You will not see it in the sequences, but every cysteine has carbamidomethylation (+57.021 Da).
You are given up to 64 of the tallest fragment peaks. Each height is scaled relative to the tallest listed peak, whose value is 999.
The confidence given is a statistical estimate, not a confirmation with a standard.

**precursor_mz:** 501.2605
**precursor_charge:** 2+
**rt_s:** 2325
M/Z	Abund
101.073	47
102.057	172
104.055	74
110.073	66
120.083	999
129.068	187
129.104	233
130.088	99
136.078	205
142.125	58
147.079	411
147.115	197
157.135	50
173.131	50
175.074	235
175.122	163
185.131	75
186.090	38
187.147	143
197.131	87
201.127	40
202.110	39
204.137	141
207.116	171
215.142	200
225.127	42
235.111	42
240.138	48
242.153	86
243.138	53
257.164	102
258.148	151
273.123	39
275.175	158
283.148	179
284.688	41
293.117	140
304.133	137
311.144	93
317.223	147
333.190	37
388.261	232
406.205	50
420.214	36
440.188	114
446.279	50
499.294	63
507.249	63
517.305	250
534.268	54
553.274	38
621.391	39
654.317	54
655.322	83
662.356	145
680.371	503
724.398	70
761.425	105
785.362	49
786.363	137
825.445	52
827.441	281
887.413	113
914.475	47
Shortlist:
1) SSFYELQK (confidence 0.99)
Modified residues: none | Monoisotopic mass: 1000.4866 Da | Precursor error: +19.8 ppm | Bonds covered: 7 of 7 | Residues whose order the peaks leave open: none
Marked peaks:
ion	m/z
immonium Q	101.073
immonium E	102.057
immonium F	120.083
y1-H2O	129.104
y1-NH3	130.088
immonium Y	136.078
a2	147.079
y1	147.115
b2	175.074
internal SF-CO	207.116
internal EL-H2O	225.127
internal SF	235.111
internal LQ	242.153
internal EL	243.138
y2-H2O	257.164
y2-NH3	258.148
y2	275.175
internal FY-CO	283.148
internal YE	293.117
b3-H2O	304.133
internal FY	311.144
y3	388.261
internal YEL	406.205
internal FYE	440.188
y4-H2O	499.294
y4	517.305
internal YELQ	534.268
internal FYEL	553.274
y5-H2O	662.356
y5	680.371
y6	827.441
y7	914.475
Probable second peptide in the scan: ITMFSSADK (2+, m/z 500.25): b2 215.142, y4 420.214, y5 507.249, y6 654.317, y7 785.362

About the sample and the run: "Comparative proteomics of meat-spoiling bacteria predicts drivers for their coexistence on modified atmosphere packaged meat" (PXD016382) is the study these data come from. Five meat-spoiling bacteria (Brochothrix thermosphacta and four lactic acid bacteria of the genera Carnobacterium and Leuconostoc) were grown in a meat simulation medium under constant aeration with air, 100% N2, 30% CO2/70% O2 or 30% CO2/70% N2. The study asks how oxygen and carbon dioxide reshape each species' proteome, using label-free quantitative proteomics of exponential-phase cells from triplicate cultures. The sample: material: bacterial cells; medium: meat simulation medium; time: exponential growth phase. Proteolysis: trypsin. Instrument: Q Exactive HF-X; fragmentation: HCD.